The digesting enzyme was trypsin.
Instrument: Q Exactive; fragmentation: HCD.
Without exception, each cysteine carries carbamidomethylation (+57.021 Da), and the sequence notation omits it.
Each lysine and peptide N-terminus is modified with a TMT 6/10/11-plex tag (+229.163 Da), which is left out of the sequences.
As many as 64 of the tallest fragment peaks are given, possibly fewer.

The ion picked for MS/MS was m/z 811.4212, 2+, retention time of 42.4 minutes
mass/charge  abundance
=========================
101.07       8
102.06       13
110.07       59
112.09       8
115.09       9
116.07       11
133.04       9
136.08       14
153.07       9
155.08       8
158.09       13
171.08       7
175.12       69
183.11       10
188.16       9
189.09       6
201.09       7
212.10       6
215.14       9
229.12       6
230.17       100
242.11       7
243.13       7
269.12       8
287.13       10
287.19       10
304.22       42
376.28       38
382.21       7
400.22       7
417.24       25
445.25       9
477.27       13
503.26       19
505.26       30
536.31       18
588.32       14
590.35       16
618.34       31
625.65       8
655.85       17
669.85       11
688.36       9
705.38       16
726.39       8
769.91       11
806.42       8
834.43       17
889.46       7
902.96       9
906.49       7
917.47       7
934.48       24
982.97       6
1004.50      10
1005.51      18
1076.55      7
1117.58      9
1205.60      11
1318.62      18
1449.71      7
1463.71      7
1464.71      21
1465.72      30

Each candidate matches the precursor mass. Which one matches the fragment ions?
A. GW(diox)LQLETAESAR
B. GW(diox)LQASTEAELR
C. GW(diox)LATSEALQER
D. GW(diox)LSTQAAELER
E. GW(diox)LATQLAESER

D fits best. Counting the matched b and y ions gives 6 for A, 9 for B, 6 for C, 15 for D and 6 for E.

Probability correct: 90%
Annotation: imm(Q) (101.07), imm(E) (102.06), imm(R-NH3) (112.09), y1-NH3 (158.09), y1 (175.12), tag ion (230.17), y2-NH3 (287.13), b1 (287.19), y3-NH3 (400.22), y3 (417.24), a2 (477.27), b2 (505.26), a3 (590.35), b3 (618.34), y6 (688.36), b4 (705.38), b5 (806.42), a6 (906.49), y8 (917.47), b6 (934.48), y9 (1004.50), b7 (1005.51), b8 (1076.55), y10 (1117.58), b9 (1205.60), y11-NH3 (1318.62)